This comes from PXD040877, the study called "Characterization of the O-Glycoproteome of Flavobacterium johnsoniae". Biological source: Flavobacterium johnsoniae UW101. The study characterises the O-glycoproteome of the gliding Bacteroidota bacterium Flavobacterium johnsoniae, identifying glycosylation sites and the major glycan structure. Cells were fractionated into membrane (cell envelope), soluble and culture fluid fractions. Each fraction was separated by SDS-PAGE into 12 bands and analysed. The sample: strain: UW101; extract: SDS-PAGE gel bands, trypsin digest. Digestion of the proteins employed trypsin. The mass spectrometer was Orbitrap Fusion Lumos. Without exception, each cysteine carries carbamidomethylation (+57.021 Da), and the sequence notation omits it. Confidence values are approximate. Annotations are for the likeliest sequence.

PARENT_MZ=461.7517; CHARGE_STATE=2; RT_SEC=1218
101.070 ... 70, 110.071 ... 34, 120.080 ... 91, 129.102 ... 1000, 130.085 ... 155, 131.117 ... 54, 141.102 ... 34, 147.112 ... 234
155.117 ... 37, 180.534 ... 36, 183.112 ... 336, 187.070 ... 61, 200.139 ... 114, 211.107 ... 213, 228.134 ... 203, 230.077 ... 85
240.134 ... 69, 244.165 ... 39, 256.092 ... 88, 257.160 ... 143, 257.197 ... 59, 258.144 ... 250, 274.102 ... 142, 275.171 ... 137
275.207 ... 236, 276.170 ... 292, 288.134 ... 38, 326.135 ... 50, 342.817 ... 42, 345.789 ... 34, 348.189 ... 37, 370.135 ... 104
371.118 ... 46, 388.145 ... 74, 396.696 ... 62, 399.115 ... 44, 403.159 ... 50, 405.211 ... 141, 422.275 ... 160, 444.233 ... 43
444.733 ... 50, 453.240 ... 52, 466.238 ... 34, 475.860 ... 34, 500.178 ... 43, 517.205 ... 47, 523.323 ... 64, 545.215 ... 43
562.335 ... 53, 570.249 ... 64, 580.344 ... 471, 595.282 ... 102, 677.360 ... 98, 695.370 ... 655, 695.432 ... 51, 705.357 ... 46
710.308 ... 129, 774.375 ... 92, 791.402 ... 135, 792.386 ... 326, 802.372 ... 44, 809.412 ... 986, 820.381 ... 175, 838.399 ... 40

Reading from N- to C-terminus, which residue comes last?
Residue: lysine (K).

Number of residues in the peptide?
Its length is 8 residues.

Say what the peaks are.
147.112,y1
275.207,y2
422.275,y3
523.323,y4
580.344,y5
695.370,y6
348.189,y6^2+
809.412,y7
405.211,y7^2+
228.134,b2
129.102,y1-H2O
130.085,y1-NH3
257.197,y2-H2O
562.335,y5-H2O
677.360,y6-H2O
791.402,y7-H2O
792.386,y7-NH3
396.696,y7-NH3^2+
211.107,b2-NH3
326.135,b3-NH3
200.139,a2
453.240,prec-NH3^2+
230.077,internal ND
256.092,internal DGT-H2O
274.102,internal DGT
276.170,internal FK
388.145,internal NDGT
120.080,imm F

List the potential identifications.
{"LNDGTFKK": "99%"}